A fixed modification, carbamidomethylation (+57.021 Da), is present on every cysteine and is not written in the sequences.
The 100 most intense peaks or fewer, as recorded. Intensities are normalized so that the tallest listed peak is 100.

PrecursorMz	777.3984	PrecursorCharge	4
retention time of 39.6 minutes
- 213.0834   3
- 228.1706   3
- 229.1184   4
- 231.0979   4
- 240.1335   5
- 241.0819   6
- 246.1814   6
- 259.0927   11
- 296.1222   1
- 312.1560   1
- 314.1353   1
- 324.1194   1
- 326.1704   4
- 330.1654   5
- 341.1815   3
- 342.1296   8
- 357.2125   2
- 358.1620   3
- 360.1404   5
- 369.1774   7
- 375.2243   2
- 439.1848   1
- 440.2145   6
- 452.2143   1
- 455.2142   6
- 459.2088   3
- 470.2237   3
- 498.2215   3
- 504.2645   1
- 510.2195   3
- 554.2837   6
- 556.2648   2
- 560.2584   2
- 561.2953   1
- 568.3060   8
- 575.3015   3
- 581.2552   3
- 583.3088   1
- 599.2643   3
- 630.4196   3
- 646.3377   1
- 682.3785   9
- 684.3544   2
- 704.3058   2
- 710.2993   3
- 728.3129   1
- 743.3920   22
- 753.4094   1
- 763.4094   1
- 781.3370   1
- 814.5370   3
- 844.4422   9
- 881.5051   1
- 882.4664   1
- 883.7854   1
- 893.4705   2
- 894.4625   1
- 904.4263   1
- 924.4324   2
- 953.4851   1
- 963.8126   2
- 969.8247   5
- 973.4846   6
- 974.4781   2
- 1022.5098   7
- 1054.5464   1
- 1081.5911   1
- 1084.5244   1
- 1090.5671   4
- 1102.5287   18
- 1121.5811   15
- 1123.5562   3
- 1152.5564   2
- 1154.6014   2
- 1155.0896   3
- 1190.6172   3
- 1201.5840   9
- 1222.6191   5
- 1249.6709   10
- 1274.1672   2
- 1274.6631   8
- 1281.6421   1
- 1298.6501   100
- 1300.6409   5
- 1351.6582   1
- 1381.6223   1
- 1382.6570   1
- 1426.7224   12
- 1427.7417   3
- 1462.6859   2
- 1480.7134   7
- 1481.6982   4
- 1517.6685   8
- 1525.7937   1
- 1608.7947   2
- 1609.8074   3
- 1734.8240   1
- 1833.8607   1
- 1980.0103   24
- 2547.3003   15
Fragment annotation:
ion	m/z
y2	246.1814
y3	375.2243
y4	504.2645
y5	575.3015
y6	646.3377
y7	743.3920
y8	844.4422
y9	973.4846
y10	1102.5287
y11	1201.5840
y12	1298.6501
y13	1426.7224
y14	1525.7937
y14 2+	763.4094
y18	1980.0103
y19 2+	1054.5464
y21 2+	1154.6014
y24	2547.3003
y24 2+	1274.1672
b3	330.1654
b4	459.2088
b5	560.2584
b18 2+	953.4851
b28 2+	1480.7134
y2-H2O	228.1706
y3-H2O	357.2125
y10-H2O	1084.5244
y12-NH3	1281.6421
b3-H2O	312.1560
b21-NH3 2+	1123.5562
b23-NH3 2+	1222.6191
internal-VE	229.1184
internal-ET	231.0979
internal-PAA	240.1335
internal-EE-H2O	241.0819
internal-EE	259.0927
internal-PVE	326.1704
internal-TPAA	341.1815
internal-EET-H2O	342.1296
internal-VEE	358.1620
internal-EET	360.1404
internal-PAAE	369.1774
internal-PAAEA	440.2145
internal-PVEE	455.2142
internal-PAAEE	498.2215
internal-PVEEV	554.2837
internal-PAAEAK	568.3060
internal-PVEEVK	682.3785
Assignment: TVEETPAAEAKPVEEVKPVEETPAAEEVK
ID confidence: 0.99
Could also be: none found
Formula: C135H220N32O51
Calculated monoisotopic mass: 3105.5605 Da
Mass error: +1.3 ppm
Backbone bonds with an ion: 20 of 28
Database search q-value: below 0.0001
Residues whose order the peaks leave open: T1-E3, P6-A8, E9-A10, P12-E15

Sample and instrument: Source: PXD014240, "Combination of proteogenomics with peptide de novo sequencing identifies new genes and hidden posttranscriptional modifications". The specimen is from Sordaria macrospora. Experimental condition: strain: R19027 (wild type); genotype: wild type; genome: PRJNA391581; material: mycelium; time: 7 days; medium: BMM liquid medium; method: trypsin digestion, pH 8. Proteins were digested with trypsin.